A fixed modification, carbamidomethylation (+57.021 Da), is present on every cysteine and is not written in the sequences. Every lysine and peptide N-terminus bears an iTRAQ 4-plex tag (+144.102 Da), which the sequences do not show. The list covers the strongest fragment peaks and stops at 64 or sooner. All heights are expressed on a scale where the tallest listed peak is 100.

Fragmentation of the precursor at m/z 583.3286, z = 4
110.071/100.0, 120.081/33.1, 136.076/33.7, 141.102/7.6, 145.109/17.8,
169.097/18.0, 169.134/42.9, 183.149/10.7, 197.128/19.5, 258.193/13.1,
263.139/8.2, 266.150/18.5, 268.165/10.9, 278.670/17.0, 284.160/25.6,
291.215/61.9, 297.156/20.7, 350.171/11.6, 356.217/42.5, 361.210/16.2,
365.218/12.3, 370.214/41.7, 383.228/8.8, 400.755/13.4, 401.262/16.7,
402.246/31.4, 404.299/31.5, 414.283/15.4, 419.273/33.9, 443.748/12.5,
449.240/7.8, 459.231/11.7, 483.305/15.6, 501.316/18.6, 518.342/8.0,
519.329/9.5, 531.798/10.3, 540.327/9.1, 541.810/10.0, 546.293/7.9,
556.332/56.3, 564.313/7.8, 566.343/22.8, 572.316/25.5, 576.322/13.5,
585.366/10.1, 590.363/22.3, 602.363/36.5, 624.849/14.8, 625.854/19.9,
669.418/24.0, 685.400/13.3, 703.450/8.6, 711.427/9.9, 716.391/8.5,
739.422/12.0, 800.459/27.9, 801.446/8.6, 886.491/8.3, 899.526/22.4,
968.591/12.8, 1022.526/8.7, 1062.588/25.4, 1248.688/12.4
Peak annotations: 291.215 y1 +K | 419.273 y2 +Q | 556.332 y3 +H | 278.670 y3²⁺ | 669.418 y4 +L | 800.459 y5 +M | 899.526 y6 +V | 1062.588 y7 +Y | 531.798 y7²⁺ | 1248.688 y9 +SV | 624.849 y9²⁺ | 258.193 b1 +I | 414.283 b3 +VG | 501.316 b4 +S | 602.363 b5 +T | 739.422 b6 +H | 370.214 b6²⁺ | 886.491 b7 +F | 443.748 b7²⁺ | 541.810 b9²⁺ +PV | 716.391 b12²⁺ +SVY | 401.262 y2-H2O | 402.246 y2-NH3 | 483.305 b4-H2O | 361.210 b6-H2O²⁺ | 576.322 b10-H2O²⁺ | 625.854 b11-H2O²⁺ | 711.427 a6 | 169.134 PV-CO internal | 197.128 PV internal | 263.139 VY internal | 266.150 PVS-H2O internal | 284.160 PVS internal | 350.171 SVY internal | 383.228 PVSV internal | 449.240 VSVY internal | 546.293 PVSVY internal | 110.071 imm. H | 120.081 imm. F | 136.076 imm. Y | 145.109 cleaved tag
Proposed sequence: IVGSTHFPVSVYVMLHQK
Conf.: 0.99
Other candidates: -
Mods: only the fixed ones | Molecular formula: C103[13C]6H172N26[15N]2O26S | Theoretical neutral mass: 2329.2860 Da | Precursor mass error: -0.3 ppm | Explained intensity: 73% | Source protein: Zona pellucida-binding protein 1 (Zpbp, Q62522) | Residues: 62-79 | Taxon: Mus musculus | Neutral mass: 2329.285 Da | Order not shown by the fragments: V2-G3, P8-V9, S10-V11

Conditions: The sample analysed here came from Mus musculus. The sample: material: sperm; itraq mix: Cmtm4 knockout and wild type. enzyme=trypsin. MS used: Q Exactive.